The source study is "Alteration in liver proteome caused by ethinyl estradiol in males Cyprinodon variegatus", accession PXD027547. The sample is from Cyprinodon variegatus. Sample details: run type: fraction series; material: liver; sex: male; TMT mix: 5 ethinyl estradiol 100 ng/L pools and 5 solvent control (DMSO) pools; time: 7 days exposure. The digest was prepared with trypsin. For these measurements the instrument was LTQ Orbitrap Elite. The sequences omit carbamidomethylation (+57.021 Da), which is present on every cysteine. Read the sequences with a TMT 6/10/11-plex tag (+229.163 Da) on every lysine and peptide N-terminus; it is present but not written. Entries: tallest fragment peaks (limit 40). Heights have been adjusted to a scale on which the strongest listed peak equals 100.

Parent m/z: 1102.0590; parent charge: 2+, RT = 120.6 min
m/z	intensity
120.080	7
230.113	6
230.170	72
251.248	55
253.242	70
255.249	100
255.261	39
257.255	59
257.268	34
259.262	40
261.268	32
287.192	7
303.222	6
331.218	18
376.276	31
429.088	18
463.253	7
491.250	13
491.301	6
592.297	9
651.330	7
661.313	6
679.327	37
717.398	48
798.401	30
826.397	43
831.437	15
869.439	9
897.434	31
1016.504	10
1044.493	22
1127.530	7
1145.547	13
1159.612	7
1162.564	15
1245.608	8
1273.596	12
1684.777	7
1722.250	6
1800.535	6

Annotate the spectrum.
y1 +K (376.276), y2 +D (491.301), y4 +PE (717.398), y5 +N (831.437), y8 +TQV (1159.612), b1 +T (331.218), b2 +C (491.250), b3 +T (592.297), b4 +S (679.327), b5 +F (826.397), b6 +A (897.434), b7 +F (1044.493), b8 +T (1145.547), b9 +Q (1273.596), b4-H2O (661.313), b8-H2O (1127.530), a1 (303.222), a2 (463.253), a4 (651.330), a5 (798.401), a6 (869.439), a7 (1016.504), a9 (1245.608), Imm-F (120.080), whole tag (230.170)

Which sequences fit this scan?
TCTSFAFTQVNPEDK, probability 99%

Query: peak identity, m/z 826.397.
At m/z 826.397 the ion is b5, which denotes the first 5 residues (TCTSF), charge 1+.

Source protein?
60S ribosomal protein L7a (A0A3Q2E8Q3), residues 206 to 220.

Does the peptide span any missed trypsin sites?
The peptide contains none.

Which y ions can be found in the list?
y1, y2, y4, y5 and y8.